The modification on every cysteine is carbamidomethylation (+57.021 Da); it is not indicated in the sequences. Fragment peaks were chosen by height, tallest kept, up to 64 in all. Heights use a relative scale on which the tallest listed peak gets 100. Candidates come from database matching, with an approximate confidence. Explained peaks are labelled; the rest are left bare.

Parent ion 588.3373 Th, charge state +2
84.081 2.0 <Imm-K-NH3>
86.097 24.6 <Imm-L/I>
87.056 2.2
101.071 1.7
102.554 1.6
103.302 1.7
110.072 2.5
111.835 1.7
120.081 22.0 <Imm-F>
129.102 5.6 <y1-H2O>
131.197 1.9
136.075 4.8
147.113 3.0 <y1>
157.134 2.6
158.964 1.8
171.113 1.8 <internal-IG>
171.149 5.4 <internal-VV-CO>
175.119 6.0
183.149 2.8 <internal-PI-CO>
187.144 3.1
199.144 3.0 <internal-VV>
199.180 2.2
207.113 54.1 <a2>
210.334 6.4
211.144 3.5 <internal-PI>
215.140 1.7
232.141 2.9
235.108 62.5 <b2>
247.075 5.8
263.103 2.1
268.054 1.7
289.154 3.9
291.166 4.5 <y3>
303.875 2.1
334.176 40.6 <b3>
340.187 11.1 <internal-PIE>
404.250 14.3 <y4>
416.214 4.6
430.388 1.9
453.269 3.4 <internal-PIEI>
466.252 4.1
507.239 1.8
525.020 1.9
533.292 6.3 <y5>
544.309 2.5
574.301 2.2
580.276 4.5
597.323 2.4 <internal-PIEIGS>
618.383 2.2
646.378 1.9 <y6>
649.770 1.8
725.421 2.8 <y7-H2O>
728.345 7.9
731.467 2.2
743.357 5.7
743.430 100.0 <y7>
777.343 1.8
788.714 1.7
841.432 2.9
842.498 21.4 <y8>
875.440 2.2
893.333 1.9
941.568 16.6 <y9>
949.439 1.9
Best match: SFVVPIEIGSK
Posterior probability: 0.99
Mods: none | Elemental formula: C55H90N12O16 | Monoisotopic mass: 1174.6598 Da | Error: +0.2 ppm | Bonds covered: 8 of 10 | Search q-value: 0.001 | Organism: Candidatus Nitrosocaldus

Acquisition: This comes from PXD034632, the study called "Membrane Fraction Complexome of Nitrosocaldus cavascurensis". Taxonomy: Candidatus Nitrosocaldus cavascurensis. Sample conditions: material: cell membrane fraction; medium: freshwater medium with 1 mM ammonium chloride and 1 mM pyruvate; setting: bioreactor batch culture at 68 °C, pH 7.0; extract: n-dodecyl-beta-D-maltoside solubilized membrane proteins, blue-native PAGE gel bands. The proteins were cleaved with trypsin. The instrument was Q Exactive HF. Where isotope peaks gave a fragment's charge, it was converted to its singly charged m/z.